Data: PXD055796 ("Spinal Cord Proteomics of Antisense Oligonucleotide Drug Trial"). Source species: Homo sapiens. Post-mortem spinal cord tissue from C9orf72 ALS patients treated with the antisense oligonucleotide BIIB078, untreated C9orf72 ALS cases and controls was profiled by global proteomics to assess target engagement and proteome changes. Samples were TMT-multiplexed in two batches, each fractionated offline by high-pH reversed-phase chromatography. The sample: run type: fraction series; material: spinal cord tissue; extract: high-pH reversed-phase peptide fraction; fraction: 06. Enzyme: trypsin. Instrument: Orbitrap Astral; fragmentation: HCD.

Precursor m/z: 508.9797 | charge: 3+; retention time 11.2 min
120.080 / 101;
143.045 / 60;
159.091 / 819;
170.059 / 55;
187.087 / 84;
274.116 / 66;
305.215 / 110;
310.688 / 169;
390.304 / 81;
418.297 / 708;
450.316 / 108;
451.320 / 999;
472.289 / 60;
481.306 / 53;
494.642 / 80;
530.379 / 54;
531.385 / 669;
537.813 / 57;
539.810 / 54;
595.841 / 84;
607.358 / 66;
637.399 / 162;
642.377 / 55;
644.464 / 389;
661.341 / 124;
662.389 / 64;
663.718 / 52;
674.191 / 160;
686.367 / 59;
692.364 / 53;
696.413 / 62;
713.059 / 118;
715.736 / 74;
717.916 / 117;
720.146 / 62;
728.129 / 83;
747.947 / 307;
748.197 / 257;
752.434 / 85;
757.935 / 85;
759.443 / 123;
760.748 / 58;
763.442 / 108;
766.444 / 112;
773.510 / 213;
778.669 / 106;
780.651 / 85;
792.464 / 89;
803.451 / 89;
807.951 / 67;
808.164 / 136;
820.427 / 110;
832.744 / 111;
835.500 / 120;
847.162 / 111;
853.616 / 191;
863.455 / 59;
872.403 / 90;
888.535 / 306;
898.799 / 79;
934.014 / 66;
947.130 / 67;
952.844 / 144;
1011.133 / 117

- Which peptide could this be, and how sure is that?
  [TMTpro]-ILIEDWK[TMTpro] (prob. 98%)

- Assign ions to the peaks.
  451.320 = y1 | 637.399 = y2 | 752.434 = y3 | 418.297 = b1 | 531.385 = b2 | 644.464 = b3 | 773.510 = b4 | 888.535 = b5 | 310.688 = y2-NH3++ | 863.455 = y4-H2O | 390.304 = a1 | 159.091 = imm. W | 305.215 = tag ion

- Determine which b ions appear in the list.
  b1, b2, b3, b4 and b5.

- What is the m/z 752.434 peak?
  m/z: 752.434 | Ion: y3 | Description: the last 3 residues (DWK), charge 1+

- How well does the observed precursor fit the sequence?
  The error is -2.4 ppm relative to the theoretical m/z of 508.9809.